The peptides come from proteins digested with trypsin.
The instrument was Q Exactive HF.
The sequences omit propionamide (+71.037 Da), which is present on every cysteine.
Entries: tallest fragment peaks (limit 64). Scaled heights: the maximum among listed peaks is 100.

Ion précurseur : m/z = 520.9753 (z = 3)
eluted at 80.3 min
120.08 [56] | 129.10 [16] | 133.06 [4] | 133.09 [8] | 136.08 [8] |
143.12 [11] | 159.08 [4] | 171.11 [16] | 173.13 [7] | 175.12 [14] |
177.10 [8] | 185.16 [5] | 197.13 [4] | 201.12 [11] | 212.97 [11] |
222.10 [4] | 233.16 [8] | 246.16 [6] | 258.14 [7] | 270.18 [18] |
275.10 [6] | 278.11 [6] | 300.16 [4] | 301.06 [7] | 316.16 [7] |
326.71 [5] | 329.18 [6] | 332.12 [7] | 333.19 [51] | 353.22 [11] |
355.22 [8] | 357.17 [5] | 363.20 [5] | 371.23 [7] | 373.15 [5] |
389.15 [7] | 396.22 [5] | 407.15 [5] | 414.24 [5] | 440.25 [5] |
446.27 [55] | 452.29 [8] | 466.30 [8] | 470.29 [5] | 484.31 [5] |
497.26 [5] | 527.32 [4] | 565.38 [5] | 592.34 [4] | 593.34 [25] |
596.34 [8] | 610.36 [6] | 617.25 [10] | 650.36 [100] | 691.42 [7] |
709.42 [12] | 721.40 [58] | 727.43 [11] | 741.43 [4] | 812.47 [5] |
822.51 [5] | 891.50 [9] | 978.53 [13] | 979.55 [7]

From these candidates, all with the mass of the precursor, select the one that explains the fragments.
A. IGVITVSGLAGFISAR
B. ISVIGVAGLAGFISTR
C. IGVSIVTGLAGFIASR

Best fit: A
Count the b and y ions that match: 13 for A, 4 for B and 11 for C.

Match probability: 98%
Fragment annotation: 175.12 = y1; 246.16 = y2; 333.19 = y3; 446.27 = y4; 593.34 = y5; 650.36 = y6; 721.40 = y7; 891.50 = y9; 978.53 = y10; 171.11 = b2; 270.18 = b3; 484.31 = b5; 727.43 = b8; 316.16 = y3-NH3; 466.30 = b5-H2O; 709.42 = b8-H2O; 822.51 = b9-H2O; 143.12 = a2; 159.08 = internal SA; 173.13 = internal TV-CO; 201.12 = internal TV; 258.14 = internal SGL; 329.18 = internal SGLA; 371.23 = internal GVIT; 120.08 = imm(F)